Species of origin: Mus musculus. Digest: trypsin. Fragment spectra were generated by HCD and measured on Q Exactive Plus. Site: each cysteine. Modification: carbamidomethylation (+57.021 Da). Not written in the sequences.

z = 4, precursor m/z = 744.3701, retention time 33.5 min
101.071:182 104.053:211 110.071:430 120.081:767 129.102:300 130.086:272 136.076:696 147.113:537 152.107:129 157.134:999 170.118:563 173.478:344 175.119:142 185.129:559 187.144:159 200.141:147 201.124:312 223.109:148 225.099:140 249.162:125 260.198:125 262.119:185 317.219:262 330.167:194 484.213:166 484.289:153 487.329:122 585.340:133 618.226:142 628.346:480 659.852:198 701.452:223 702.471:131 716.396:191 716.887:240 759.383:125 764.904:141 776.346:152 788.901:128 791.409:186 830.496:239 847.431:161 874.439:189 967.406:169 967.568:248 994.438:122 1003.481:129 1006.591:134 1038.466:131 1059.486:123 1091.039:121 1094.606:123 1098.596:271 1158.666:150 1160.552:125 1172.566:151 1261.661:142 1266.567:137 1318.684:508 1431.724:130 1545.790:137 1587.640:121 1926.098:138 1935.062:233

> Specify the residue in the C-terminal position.
The residue is lysine (K).

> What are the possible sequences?
LASEQQHSAQAMFNLGYMHEK[hydroxyisobutyryl]GLGIK
Conf.: high

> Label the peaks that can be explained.
101.071 is immonium Q | 104.053 is immonium M | 110.071 is immonium H | 120.081 is immonium F | 129.102 is y1-18 | 130.086 is y1-17 | 136.076 is immonium Y | 147.113 is y1 | 157.134 is a2 | 185.129 is b2 | 225.099 is HS internal | 260.198 is y2 | 262.119 is FN internal | 317.219 is y3 | 484.289 is y8^2 | 487.329 is y5 | 659.852 is y11^2 | 701.452 is y6 | 716.396 is y12^2 | 764.904 is y13-17^2 | 830.496 is y7 | 967.568 is y8 | 1003.481 is y17-17^2 | 1091.039 is y19^2 | 1098.596 is y9 | 1261.661 is y10 | 1318.684 is y11 | 1545.790 is y13

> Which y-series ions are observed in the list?
y1, y2, y3, y5, y6, y7, y8, y9, y10, y11, y12, y13 and y19.

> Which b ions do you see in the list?
b2.